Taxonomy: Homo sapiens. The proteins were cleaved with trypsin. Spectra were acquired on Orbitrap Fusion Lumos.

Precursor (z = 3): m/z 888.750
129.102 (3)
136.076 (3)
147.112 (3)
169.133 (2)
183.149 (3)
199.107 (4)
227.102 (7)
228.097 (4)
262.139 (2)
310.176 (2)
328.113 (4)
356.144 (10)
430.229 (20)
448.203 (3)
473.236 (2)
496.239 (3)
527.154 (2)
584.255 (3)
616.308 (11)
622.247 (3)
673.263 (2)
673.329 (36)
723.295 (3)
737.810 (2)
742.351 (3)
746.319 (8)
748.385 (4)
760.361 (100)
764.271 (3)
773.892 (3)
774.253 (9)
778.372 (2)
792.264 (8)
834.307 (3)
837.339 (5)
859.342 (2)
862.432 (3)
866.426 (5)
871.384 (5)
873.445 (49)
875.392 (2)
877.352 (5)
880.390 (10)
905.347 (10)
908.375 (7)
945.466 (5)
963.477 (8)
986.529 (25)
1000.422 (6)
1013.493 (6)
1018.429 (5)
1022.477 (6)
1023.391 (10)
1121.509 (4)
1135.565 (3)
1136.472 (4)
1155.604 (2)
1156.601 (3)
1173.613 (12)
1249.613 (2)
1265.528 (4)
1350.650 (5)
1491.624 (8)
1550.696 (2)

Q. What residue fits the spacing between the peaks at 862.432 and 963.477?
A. It works out to 101.045, which fits threonine (T) (residue mass 101.048).

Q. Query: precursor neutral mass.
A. In daltons, 2663.228, from (m/z − 1.00728) × 3.

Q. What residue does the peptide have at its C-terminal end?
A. Lysine [K].

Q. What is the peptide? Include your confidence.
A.
- KLDDYLNTPLPEEIDANTC[Propionamide]GEDK - 0.90

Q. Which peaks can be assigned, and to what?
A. 129.102 is y1-H2O, 136.076 is immonium Y, 147.112 is y1, 262.139 is y2, 356.144 is internal PEE, 448.203 is y4, 473.236 is b8-H2O^2+, 584.255 is internal PEEID, 622.247 is y5, 723.295 is y6, 746.319 is y13^2+, 748.385 is b6, 837.339 is y7, 862.432 is b7, 908.375 is y8, 945.466 is b8-H2O, 963.477 is b8, 1013.493 is b18-NH3^2+, 1155.604 is b10-H2O, 1156.601 is b10-H2O isotope, 1173.613 is b10, 1265.528 is y11, 1491.624 is y13